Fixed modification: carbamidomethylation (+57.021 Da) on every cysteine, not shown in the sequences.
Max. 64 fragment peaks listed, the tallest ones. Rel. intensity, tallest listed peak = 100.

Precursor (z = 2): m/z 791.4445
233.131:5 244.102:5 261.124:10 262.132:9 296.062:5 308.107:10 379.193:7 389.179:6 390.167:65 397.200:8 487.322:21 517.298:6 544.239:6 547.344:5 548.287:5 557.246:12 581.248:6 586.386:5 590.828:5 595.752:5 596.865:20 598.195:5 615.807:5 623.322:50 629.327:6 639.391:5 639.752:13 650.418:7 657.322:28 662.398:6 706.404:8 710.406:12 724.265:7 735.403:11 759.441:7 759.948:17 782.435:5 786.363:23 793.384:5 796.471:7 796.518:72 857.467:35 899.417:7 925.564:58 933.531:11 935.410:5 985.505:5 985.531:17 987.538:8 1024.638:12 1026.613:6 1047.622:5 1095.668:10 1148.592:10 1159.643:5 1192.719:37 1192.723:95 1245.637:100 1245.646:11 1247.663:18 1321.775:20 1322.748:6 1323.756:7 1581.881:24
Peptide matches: {"LM[+15.9949]EPAVEPLVQVLK": 0.99}
Chemical formula: C72H124N16O21S; Calculated mass: 1580.8848 Da; Error: -6.5 ppm; Intensity explained: 48%; Bonds covered: 8 of 13; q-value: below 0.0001; Species: Bos taurus; Measured neutral mass: 1580.874 Da; Order not shown by the fragments: L1-M2, P8-L9, Q11-K14
Annotation: 233.131 -> a2, 261.124 -> b2, 390.167 -> b3, 487.322 -> y4, 586.386 -> y5, 596.865 -> y11^2+, 629.327 -> a6, 650.418 -> internal PLVQVL, 657.322 -> b6, 759.441 -> p-CH4SO^2+, 782.435 -> p-H2O^2+, 786.363 -> b7, 796.518 -> y7, 925.564 -> y8, 1024.638 -> y9, 1095.668 -> y10, 1192.723 -> y11, 1321.775 -> y12, 1581.881 -> p

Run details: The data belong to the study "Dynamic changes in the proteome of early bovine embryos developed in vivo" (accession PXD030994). The biological material was derived from Bos taurus. Enzymatic digestion was performed using trypsin. The instrument used was timsTOF Pro.